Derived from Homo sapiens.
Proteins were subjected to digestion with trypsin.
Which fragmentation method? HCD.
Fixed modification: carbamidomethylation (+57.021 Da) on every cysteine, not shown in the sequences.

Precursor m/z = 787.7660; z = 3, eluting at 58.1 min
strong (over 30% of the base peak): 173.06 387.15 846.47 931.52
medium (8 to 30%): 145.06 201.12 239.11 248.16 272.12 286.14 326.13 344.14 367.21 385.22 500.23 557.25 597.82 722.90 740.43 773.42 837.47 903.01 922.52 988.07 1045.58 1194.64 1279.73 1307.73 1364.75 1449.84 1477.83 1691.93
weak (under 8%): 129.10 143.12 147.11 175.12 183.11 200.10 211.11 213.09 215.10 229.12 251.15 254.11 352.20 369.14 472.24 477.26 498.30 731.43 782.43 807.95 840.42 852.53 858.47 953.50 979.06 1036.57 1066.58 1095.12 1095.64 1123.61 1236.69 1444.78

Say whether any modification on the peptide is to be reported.
Yes. The peptide carries the following: carbamylation on the N-terminus.

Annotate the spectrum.
y(1)-H2O (129.10); a(1) (145.06); y(1) (147.11); b(1) (173.06); internal DI-CO (201.12); internal PD (213.09); internal VD (215.10); internal DI (229.12); internal HT (239.11); y(2) (248.16); internal IH (251.15); b(2)-H2O (254.11); b(2) (272.12); internal DIG (286.14); internal IHT (352.20); y(3)-H2O (367.21); b(3)-H2O (369.14); y(3) (385.22); b(3) (387.15); a(4) (472.24); y(4) (498.30); b(4) (500.23); b(5) (557.25); y(13)-H2O 2+ (731.43); y(13) 2+ (740.43); y(15)-H2O 2+ (837.47); y(15) 2+ (846.47); y(7) (852.53); y(16) 2+ (903.01); y(17)-H2O 2+ (922.52); y(17) 2+ (931.52); y(18)-H2O 2+ (979.06); y(18) 2+ (988.07); y(19)-H2O 2+ (1036.57); y(19) 2+ (1045.58); y(20) 2+ (1095.12); y(15) (1691.93)

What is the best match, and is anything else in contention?
1. [Carbamyl]-EVDIGIPDATGRLEILQIHTK	99%